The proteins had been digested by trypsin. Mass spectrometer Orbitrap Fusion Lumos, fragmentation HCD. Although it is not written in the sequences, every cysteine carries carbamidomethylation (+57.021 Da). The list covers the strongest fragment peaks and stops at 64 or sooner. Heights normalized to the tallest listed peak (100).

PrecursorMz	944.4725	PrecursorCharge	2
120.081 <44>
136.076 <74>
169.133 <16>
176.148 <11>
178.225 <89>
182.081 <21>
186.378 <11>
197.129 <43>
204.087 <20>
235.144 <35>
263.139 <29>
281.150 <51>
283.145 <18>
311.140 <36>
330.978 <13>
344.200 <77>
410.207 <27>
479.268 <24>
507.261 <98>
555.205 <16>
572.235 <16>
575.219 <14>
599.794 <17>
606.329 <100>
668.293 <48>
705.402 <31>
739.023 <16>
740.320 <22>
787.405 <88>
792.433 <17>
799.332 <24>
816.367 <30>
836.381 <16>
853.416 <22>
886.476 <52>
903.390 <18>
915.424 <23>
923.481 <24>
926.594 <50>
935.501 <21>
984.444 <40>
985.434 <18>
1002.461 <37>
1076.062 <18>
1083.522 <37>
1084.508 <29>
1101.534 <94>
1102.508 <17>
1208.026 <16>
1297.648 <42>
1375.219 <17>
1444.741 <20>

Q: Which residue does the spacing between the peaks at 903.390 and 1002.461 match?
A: Gap of 99.071 observed, consistent with residue mass 99.068 for valine (V).

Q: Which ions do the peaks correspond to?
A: y1+ 182.081, y2+ 281.150, y6+ 787.405, y7+ 886.476, b6+ 572.235, b8+ 816.367, b9+ 903.390, b10+ 1002.461, b11+ 1101.534, b13+ 1297.648, b14+ 1444.741, y2-H2O+ 263.139, b6-NH3+ 555.205, b7-NH3+ 668.293, b8-NH3+ 799.332, b10-H2O+ 984.444, b10-NH3+ 985.434, b11-H2O+ 1083.522, b11-NH3+ 1084.508, internal VP-CO 169.133, internal VP 197.129, internal FY-CO 283.145, internal FY 311.140, internal PVF 344.200, internal VFY 410.207, internal PVFY 507.261, internal PVFYV 606.329, F immonium 120.081, Y immonium 136.076

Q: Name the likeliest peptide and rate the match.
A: GNAEAELMSVVPVFYVY
Match probability: 90%
Alternatives: n/a

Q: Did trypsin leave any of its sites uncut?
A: None present.

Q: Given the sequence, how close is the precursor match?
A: The m/z should be 944.4635 in theory, so the error is +9.5 ppm.

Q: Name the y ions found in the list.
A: y1, y2, y6 and y7.

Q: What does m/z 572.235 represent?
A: The ion b6+ accounts for m/z 572.235: the first 6 residues (GNAEAE), charge 1+.